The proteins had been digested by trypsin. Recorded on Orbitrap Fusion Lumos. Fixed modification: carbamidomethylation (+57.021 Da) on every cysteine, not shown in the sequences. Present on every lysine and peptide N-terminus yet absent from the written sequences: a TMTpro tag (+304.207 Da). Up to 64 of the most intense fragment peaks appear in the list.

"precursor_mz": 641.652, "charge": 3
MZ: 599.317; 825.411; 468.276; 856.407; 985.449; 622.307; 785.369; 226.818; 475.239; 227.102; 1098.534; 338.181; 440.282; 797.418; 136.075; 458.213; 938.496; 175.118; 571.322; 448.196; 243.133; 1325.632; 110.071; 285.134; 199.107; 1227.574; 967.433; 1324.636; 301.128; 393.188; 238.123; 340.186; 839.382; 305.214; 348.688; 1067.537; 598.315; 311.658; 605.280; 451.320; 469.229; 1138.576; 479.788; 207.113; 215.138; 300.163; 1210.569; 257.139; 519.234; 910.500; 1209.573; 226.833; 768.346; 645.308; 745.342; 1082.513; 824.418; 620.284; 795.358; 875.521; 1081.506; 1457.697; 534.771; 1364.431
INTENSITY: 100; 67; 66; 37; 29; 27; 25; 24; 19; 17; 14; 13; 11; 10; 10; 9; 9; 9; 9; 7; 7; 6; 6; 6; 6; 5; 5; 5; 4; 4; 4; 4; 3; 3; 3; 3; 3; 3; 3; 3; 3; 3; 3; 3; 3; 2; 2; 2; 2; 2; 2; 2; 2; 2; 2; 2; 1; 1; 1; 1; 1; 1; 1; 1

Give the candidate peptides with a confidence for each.
* YMPELEAYFHYR (0.99)

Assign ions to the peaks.
Imm-H 110.071 | Imm-Y 136.075 | y(1) 175.118 | int PE-CO 199.107 | int EL-CO 215.138 | int PE 227.102 | y(3)++ 238.123 | int EL 243.133 | int FH-CO 257.139 | int FH 285.134 | int HY 301.128 | intact tag 305.214 | y(4)++ 311.658 | y(2) 338.181 | int PEL 340.186 | y(5)++ 393.188 | a(1) 440.282 | int YFH 448.196 | y(3)-NH3 458.213 | b(1) 468.276 | int PELE 469.229 | y(3) 475.239 | int AYFH 519.234 | a(2) 571.322 | b(2) 599.317 | y(4)-NH3 605.280 | y(4) 622.307 | y(5)-NH3 768.346 | y(5) 785.369 | a(4) 797.418 | b(4) 825.411 | y(6)-NH3 839.382 | y(6) 856.407 | a(5) 910.500 | b(5) 938.496 | y(7)-H2O 967.433 | y(7) 985.449 | b(6) 1067.537 | y(8)-NH3 1081.506 | y(8) 1098.534 | b(7) 1138.576 | y(9)-H2O 1209.573 | y(9)-H2O 13C 1210.569 | y(9) 1227.574 | y(10) 1324.636 | y(10) 13C 1325.632